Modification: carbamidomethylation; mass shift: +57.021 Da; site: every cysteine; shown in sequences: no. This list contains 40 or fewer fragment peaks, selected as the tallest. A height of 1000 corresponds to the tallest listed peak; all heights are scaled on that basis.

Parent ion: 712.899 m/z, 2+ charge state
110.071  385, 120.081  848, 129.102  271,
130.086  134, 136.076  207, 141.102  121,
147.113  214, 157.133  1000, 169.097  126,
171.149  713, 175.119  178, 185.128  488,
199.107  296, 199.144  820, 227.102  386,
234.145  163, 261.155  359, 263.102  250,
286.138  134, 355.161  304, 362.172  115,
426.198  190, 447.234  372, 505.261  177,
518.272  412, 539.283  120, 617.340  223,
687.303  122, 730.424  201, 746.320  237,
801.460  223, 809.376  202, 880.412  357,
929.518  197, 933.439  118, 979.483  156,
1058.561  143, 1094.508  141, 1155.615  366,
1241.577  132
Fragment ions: y1 +K = 147.113; y3 +GG = 261.155; y4 +W = 447.234; y5 +A = 518.272; y6 +V = 617.340; y7 +L = 730.424; y8 +A = 801.460; y9 +Q = 929.518; y10 +E = 1058.561; y11 +P = 1155.615; b2 +VV = 199.144; y1-H2O = 129.102; y1-NH3 = 130.086; a2 = 171.149; int(PEQ) = 355.161; int(APEQ) = 426.198; int(PEQAL) = 539.283
Candidates: {"VVAPEQALVAWGGK": "secure"}
PTMs: none; Elemental formula: C66H105N17O18; Intensity explained: 45%; Bond coverage: 11 of 13; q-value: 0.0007; Source protein: Motile sperm domain-containing protein 2-like (LOC118281058, A0A2H1WZP6); Protein's organism: Spodoptera frugiperda; Measured neutral mass: 1423.783 Da; Cleavage: one end was not made by the enzyme; Order taken from the database: none

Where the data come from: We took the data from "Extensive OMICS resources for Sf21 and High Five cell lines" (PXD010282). Species listed for the study: Spodoptera frugiperda and Trichoplusia ni. Conditions of this sample: strain: Sf21; material: cells; extract: tryptic peptides, high pH reversed-phase prefractionated; method: MaxQuant Andromeda peak list, HCD FTMS. The enzyme used for digestion was trypsin. Processing: isotope clusters collapsed and converted to charge 1; other peaks left as measured.